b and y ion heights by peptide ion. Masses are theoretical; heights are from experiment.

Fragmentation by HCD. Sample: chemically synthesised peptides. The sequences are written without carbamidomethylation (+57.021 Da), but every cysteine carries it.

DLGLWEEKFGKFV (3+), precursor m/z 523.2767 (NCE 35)
(118.086;23.0) y1
(197.128;2.0) y3^2
(229.118;88.0) b2
(265.155;100.0) y2
(286.140;50.0) b3
(299.173;2.0) y5^2
(363.221;2.0) y6^2
(393.250;12.0) y3
(399.224;3.0) b4
(427.742;4.0) y7^2
(450.271;22.0) y4
(492.263;8.0) y8^2
(585.303;93.0) b5
(588.290;2.0) b10^2
(597.340;24.0) y5
(641.845;15.0) y10^2
(670.356;76.0) y11^2
(725.434;25.0) y6
(854.477;41.0) y7
(983.520;51.0) y8
(1169.599;22.0) y9

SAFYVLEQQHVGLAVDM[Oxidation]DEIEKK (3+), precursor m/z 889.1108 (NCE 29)
(147.113;6.0) y1
(159.076;15.0) b2
(275.208;14.0) y2
(306.145;76.0) b3
(404.250;6.0) y3
(454.723;3.0) y7^2
(469.208;35.0) b4
(512.237;4.0) y8^2
(517.334;6.0) y4
(561.771;3.0) y9^2
(568.277;22.0) b5
(597.290;5.0) y10^2
(646.377;11.0) y5
(653.832;2.0) y11^2
(681.361;5.0) b6
(682.342;6.0) y12^2
(731.877;4.0) y13^2
(736.880;2.0) b13^2
(761.404;4.0) y6
(772.399;2.0) b14^2
(800.406;13.0) y14^2
(864.435;8.0) y15^2
(908.439;13.0) y7
(928.465;11.0) y16^2
(952.964;4.0) b17^2
(992.986;41.0) y17^2
(1023.466;17.0) y8
(1049.528;100.0) y18^2
(1099.062;65.0) y19^2
(1122.535;9.0) y9
(1180.594;40.0) y20^2
(1193.572;14.0) y10
(1203.579;2.0) b10
(1254.128;9.0) y21^2
(1289.646;3.0) y22^2
(1302.648;2.0) b11
(1306.656;4.0) y11
(1363.677;21.0) y12
(1462.746;8.0) y13
(1599.805;6.0) y14

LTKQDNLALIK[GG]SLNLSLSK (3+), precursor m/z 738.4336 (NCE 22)
(147.113;13.0) y1
(215.139;15.0) b2
(234.145;20.0) y2
(347.229;12.0) y3
(434.261;28.0) y4
(442.745;20.0) b8^2
(471.293;8.0) b4
(499.287;42.0) b9^2
(547.345;13.0) y5
(552.325;58.0) y9^2
(555.830;17.0) b10^2
(586.320;9.0) b5
(608.867;72.0) y10^2
(661.388;35.0) y6
(665.409;42.0) y11^2
(676.898;67.0) b11^2
(700.927;9.0) y12^2
(720.414;27.0) b12^2
(774.472;29.0) y7
(776.956;12.0) b13^2
(813.446;12.0) b7
(814.491;7.0) y14^2
(833.978;7.0) b14^2
(861.504;100.0) y8
(872.004;11.0) y15^2
(884.484;41.0) b8
(890.520;21.0) b15^2
(934.036;12.0) b16^2
(936.033;19.0) y16^2
(990.578;15.0) b17^2
(997.568;54.0) b9
(1000.081;33.0) y17^2
(1103.642;68.0) y9
(1110.652;37.0) b10
(1216.726;25.0) y10
(1329.810;11.0) y11

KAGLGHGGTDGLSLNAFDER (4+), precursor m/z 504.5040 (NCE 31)
(175.119;22.0) y1
(200.139;1.0) b2
(283.632;6.0) y4^2
(304.162;100.0) y2
(311.177;2.0) b7^2
(339.688;2.0) b8^2
(370.245;2.0) b4
(384.532;5.0) b13^3
(390.212;2.0) b9^2
(419.188;47.0) y3
(427.266;2.0) b5
(447.725;16.0) b10^2
(476.236;85.0) b11^2
(483.920;2.0) b16^3
(532.772;47.0) y9^2
(564.325;7.0) b6
(566.257;64.0) y4
(576.294;61.0) b13^2
(632.836;11.0) b14^2
(637.294;67.0) y5
(689.857;10.0) b15^2
(751.337;90.0) y6
(823.382;7.0) y16^2
(864.421;9.0) y7
(894.443;7.0) b10
(951.453;21.0) y8
(1064.548;5.0) b12
(1151.580;3.0) b13

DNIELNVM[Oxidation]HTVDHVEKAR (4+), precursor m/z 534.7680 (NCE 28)
(175.119;4.0) y1
(230.077;56.0) b2
(301.685;2.0) y5^2
(343.161;6.0) b3
(370.214;11.0) y6^2
(374.251;2.0) y3
(427.728;3.0) y7^2
(446.891;2.0) y11^3
(472.204;2.0) b4
(477.262;2.0) y8^2
(479.914;6.0) y12^3
(503.294;6.0) y4
(517.928;29.0) y13^3
(527.786;5.0) y9^2
(555.623;100.0) y14^3
(596.315;9.0) y10^2
(598.637;70.0) y15^3
(602.362;2.0) y5
(636.332;51.0) y16^3
(669.833;12.0) y11^2
(674.346;2.0) y17^3
(719.367;9.0) y12^2
(776.388;14.0) y13^2
(832.930;9.0) y14^2
(897.452;2.0) y15^2

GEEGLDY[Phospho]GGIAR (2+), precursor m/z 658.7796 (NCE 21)
(175.119;12.0) y1
(187.071;41.0) b2
(246.156;16.0) y2
(316.114;22.0) b3
(359.240;4.0) y3
(373.135;11.0) b4
(416.173;2.0) y7^2
(416.262;4.0) y4
(472.716;4.0) y8^2
(473.283;23.0) y5
(486.219;30.0) b5
(501.226;10.0) y9^2
(565.748;100.0) y10^2
(601.246;11.0) b6
(630.269;11.0) y11^2
(716.313;25.0) y6
(831.340;85.0) y7
(844.276;10.0) b7
(901.298;3.0) b8
(944.424;20.0) y8
(958.319;4.0) b9
(1001.445;54.0) y9
(1071.403;8.0) b10
(1130.488;8.0) y10
(1142.440;6.0) b11

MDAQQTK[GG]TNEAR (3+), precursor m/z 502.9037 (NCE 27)
(175.119;8.0) y1
(246.156;28.0) y2
(247.075;59.0) b2
(295.648;3.0) y5^2
(318.112;14.0) b3
(375.199;14.0) y3
(416.717;18.0) y6^2
(446.170;11.0) b4
(459.211;5.0) b7^2
(467.241;22.0) y7^2
(489.242;42.0) y4
(509.735;2.0) b8^2
(531.270;15.0) y8^2
(574.229;6.0) b5
(590.289;100.0) y5
(595.300;17.0) y9^2
(630.818;77.0) y10^2
(675.277;7.0) b6
(688.332;98.0) y11^2
(832.427;20.0) y6
(917.415;1.0) b7
(933.475;24.0) y7
(1061.533;18.0) y8

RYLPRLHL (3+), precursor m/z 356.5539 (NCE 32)
(132.102;15.0) y1
(269.161;7.0) y2
(318.203;1.0) y5^2
(320.172;26.0) b2
(343.708;100.0) b5^2
(382.245;2.0) y3
(400.250;9.0) b6^2
(433.256;21.0) b3
(468.780;18.0) b7^2
(530.309;4.0) b4
(538.346;1.0) y4
(635.399;10.0) y5
(686.410;1.0) b5
(748.483;1.0) y6
(799.494;7.0) b6

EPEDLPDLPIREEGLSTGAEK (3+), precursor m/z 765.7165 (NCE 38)
(147.113;88.4) y1
(227.103;20.9) b2
(276.155;53.5) y2
(347.193;34.9) y3
(404.214;60.4) y4
(471.172;7.0) b4
(505.262;34.9) y5
(584.256;4.7) b5
(588.796;4.7) y11^2
(592.294;37.2) y6
(693.865;53.5) y13^2
(705.378;7.0) y7
(750.407;100.0) y14^2
(762.399;16.3) y8
(807.920;14.0) y15^2
(856.447;58.2) y16^2
(891.442;4.7) y9
(912.989;4.7) y17^2
(970.502;4.7) y18^2
(1020.484;9.3) y10
(1176.585;11.6) y11
(1289.670;4.7) y12
(1386.722;30.2) y13
(1614.833;7.0) y15

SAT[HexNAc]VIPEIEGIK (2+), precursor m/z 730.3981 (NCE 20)
(147.113;1.0) y1
(159.076;3.0) b2
(463.203;5.0) b3
(675.356;4.0) b5
(785.440;100.0) y7
(898.524;32.0) y8
(997.593;15.0) y9

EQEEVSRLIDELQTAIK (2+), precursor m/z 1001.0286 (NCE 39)
(147.113;69.0) y1
(258.108;35.0) b2
(260.197;38.0) y2
(331.234;19.0) y3
(387.151;11.0) b3
(432.282;23.0) y4
(600.299;10.0) b10^2
(615.262;9.0) b5
(802.467;10.0) y7
(858.395;25.0) b7
(917.494;7.0) y8
(971.479;17.0) b8
(1084.563;27.0) b9
(1199.590;100.0) b10
(1328.633;69.0) b11
(1441.717;47.0) b12
(1569.776;9.0) b13

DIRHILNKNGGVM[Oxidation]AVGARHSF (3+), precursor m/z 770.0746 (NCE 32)
(166.086;13.6) y1
(229.118;4.5) b2
(253.118;9.1) y2
(385.219;27.3) b3
(390.177;9.1) y3
(431.748;9.1) b7^2
(495.796;22.7) b8^2
(496.243;9.1) y9^2
(522.278;22.7) b4
(545.777;4.5) y10^2
(552.817;40.9) b9^2
(581.328;13.6) b10^2
(602.798;9.1) y12^2
(609.839;13.6) b11^2
(617.315;9.1) y5
(635.362;45.5) b5
(659.373;40.9) b12^2
(674.337;100.0) y6
(723.867;18.2) y14^2
(732.891;9.1) b13^2
(748.446;59.1) b6
(768.409;13.6) b14^2
(773.405;59.1) y7
(780.889;13.6) y15^2
(817.943;13.6) b15^2
(837.431;9.1) y16^2
(844.442;68.2) y8
(862.489;36.4) b7
(962.502;9.1) y18^2
(990.584;18.2) b8
(991.478;31.8) y9
(1204.589;22.7) y12